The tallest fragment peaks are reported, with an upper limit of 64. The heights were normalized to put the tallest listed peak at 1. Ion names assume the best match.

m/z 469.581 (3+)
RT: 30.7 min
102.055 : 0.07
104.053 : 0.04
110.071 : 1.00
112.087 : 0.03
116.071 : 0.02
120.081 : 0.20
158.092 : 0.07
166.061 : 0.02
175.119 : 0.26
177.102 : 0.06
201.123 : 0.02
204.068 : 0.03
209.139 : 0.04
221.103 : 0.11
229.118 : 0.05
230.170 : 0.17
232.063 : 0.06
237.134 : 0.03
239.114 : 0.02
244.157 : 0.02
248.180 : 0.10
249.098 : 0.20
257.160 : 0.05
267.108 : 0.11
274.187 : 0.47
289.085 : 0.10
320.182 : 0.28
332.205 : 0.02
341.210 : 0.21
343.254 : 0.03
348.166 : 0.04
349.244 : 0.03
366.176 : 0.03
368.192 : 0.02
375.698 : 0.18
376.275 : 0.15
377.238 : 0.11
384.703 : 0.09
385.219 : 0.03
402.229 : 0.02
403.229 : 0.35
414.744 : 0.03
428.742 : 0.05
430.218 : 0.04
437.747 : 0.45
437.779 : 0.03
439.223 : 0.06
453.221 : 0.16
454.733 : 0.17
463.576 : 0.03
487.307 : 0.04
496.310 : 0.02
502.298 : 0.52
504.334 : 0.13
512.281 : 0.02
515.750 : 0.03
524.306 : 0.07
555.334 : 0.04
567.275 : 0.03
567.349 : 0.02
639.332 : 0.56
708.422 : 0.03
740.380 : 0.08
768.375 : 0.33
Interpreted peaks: 175.12 = y1 +R; 274.19 = y2 +V; 403.23 = y3 +E; 502.30 = y4 +V; 320.18 = y5^2 +H; 384.70 = y6^2 +E; 515.75 = y8^2 +FD; 377.24 = b1 +(tmt)-F; 524.31 = b2 +F; 639.33 = b3 +D; 768.38 = b4 +E; 453.22 = b5^2 +H; 567.28 = b7^2 +VE; 158.09 = y1-17; 257.16 = y2-17; 385.22 = y3-18; 375.70 = y6-18^2; 349.24 = a1; 496.31 = a2; 740.38 = a4; 463.58 = parent-18^3; 201.12 = int(VE-28); 209.14 = int(HV-28); 229.12 = int(VE); 237.13 = int(HV); 239.11 = int(EH-28); 249.10 = int(EH-18); 267.11 = int(EH); 348.17 = int(EHV-18); 366.18 = int(EHV); 102.06 = E immonium; 110.07 = H immonium; 112.09 = R-17 immonium; 120.08 = F immonium; 230.17 = intact tag
Likeliest peptide: (tmt)-FFDEHVEVR - firm
Modified residues: a TMT 6/10/11-plex tag on the N-terminus | Chemical formula: C62[13C]4H96N15[15N]O18 | Explained intensity: 73% | Bonds covered: 8 of 8 | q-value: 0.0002 | Neutral mass: 1405.721 Da | Order taken from the database: none

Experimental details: organism=Oceanidesulfovibrio marinus. Experimental condition: run type: fraction series; strain: CS1; material: cells. Proteins were cut into peptides with trypsin. The instrument was Q Exactive Plus, and the fragmentation method was HCD.